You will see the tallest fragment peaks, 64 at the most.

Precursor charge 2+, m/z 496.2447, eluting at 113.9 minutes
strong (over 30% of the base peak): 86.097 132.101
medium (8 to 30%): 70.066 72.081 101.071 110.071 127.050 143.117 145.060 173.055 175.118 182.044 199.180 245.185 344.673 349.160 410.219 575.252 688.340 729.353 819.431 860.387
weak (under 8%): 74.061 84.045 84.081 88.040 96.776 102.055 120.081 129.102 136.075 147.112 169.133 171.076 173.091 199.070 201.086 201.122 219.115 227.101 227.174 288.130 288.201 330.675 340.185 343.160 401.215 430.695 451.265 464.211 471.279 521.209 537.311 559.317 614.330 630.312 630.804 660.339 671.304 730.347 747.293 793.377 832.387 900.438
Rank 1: GDPNHPELI [almost certain]
Mods: none; Calculated mass: 990.4771 Da; Precursor error: -2.2 ppm; Matched intensity: 56%; Bond coverage: 4 of 8; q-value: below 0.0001; Stretches of unproven order: G1-D2, P3-H5, P6-E7
Marked peaks:
ion	m/z
y1 +I	132.10
y2 +L	245.19
y4 +PE	471.28
y7 +PNH	819.43
y7++	410.22
b2 +GD	173.06
b5 +PNH	521.21
b8 +PEL	860.39
b8++	430.70
y2-H2O	227.17
y7-H2O++	401.22
a2	145.06
a8	832.39
internal-PE	227.10
internal-PEL	340.19
internal-PNH	349.16
internal-PNHPE	575.25
internal-PNHPEL	688.34
P immonium	70.07
E-H2O immonium	84.05
L/I immonium	86.10
D immonium	88.04
E immonium	102.06
H immonium	110.07

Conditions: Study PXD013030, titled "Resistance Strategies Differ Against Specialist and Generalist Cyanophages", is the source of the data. The protein sample was treated with trypsin for digestion. Spectra were recorded on Q Exactive using HCD fragmentation.